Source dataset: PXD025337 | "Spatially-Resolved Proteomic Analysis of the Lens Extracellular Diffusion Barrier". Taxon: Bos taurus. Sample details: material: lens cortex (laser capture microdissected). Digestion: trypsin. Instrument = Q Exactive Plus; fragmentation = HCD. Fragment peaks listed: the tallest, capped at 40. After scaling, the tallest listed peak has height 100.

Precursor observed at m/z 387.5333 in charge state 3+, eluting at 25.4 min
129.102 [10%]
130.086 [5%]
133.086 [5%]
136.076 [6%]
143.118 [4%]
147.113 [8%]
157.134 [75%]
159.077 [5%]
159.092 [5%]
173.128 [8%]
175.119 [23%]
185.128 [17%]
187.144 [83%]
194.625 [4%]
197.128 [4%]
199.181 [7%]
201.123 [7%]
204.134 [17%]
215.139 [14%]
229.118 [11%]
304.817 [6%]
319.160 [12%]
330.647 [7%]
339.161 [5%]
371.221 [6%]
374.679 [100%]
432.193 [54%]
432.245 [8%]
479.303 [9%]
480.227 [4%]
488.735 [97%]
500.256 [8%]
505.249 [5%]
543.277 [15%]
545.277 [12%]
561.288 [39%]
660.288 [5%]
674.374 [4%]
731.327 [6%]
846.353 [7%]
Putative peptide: ALLDAC(+57.02)EGRR [confident, 99%]
PTMs: carbamidomethylation on C6
Calculated mass: 1159.5768 Da
Precursor mass error: +1.1 ppm
Matched intensity: 61%
Cleavages seen: 7 of 9
From protein: Spectrin beta chain (SPTBN1, A0A3Q1MXU7)
Protein's organism: Bos taurus
Stretches of unproven order: C6-E7, G8-R9
Matched peaks: 175.119 [y1+ +R] | 194.625 [y3++ +GR] | 339.161 [y5++ +C(+57.02)E] | 374.679 [y6++ +A] | 432.193 [y7++ +D] | 488.735 [y8++ +L] | 545.277 [y9++ +L] | 185.128 [b2+ +AL] | 500.256 [y4-NH3+] | 660.288 [y5-NH3+] | 330.647 [y5-NH3++] | 731.327 [y6-NH3+] | 846.353 [y7-NH3+] | 480.227 [y8-NH3++] | 157.134 [a2+] | 201.123 [int LD-CO] | 229.118 [int LD]
Probably mixed in: TIELDGK [z=2] - 147.113 [y1+] | 204.134 [y2+] | 215.139 [b2+] | 319.160 [y3+] | 432.245 [y4+] | 561.288 [y5+] | 674.374 [y6+]